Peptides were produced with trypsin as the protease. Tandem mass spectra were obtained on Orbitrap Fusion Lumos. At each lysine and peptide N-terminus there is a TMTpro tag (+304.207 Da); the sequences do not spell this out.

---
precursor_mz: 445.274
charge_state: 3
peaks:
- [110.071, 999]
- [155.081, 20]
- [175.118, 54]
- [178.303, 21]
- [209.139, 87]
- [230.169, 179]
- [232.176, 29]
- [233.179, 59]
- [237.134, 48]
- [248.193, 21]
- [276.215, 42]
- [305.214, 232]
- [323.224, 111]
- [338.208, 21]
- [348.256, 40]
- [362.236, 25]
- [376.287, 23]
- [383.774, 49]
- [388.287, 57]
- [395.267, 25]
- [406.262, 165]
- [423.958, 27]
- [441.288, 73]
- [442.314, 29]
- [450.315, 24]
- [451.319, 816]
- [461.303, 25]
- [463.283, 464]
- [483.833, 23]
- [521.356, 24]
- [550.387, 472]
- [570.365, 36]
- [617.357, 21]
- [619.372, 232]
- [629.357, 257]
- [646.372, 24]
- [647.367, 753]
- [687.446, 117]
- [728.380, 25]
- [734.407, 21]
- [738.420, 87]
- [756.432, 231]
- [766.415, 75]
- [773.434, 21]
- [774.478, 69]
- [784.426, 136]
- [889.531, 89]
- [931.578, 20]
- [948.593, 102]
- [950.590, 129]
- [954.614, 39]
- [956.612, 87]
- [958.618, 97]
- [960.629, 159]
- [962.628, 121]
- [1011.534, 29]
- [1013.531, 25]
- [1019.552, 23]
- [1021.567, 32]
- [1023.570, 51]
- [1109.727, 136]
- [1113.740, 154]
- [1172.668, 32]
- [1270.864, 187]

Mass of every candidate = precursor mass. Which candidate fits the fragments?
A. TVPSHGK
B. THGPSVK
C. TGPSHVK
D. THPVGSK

Candidate C: TGPSHVK. Matched b and y ions per candidate: 2 for A, 4 for B, 8 for C and 2 for D.

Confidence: confident
What each peak is:
110.07	immonium H
155.08	internal-GP
209.14	internal-HV-CO
237.13	internal-HV
305.21	whole tag
406.26	b1
451.32	y1
463.28	b2
550.39	y2
619.37	a4
629.36	b4-H2O
647.37	b4
687.45	y3
756.43	a5
766.42	b5-H2O
774.48	y4
784.43	b5